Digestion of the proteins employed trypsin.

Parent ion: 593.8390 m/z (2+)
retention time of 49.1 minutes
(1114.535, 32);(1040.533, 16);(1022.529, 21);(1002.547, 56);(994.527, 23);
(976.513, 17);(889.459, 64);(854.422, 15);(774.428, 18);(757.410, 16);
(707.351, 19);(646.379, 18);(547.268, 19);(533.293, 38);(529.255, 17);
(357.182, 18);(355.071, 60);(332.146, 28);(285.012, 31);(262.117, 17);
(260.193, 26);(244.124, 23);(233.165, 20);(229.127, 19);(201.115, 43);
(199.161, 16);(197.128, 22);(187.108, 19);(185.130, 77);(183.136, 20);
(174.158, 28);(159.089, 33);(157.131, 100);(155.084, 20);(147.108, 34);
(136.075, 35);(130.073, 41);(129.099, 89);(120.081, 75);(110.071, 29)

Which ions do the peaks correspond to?
- 260.193: y2 +LK
- 533.293: y5 +TGD
- 646.379: y6 +I
- 774.428: y7 +Q
- 889.459: y8 +D
- 1002.547: y9 +L
- 185.130: b2 +AI
- 757.410: y7-NH3
- 157.131: a2

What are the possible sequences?
AILDQITGDLK
Match confidence: 0.99

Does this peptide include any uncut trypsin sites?
None.

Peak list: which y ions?
y2, y5, y6, y7, y8 and y9.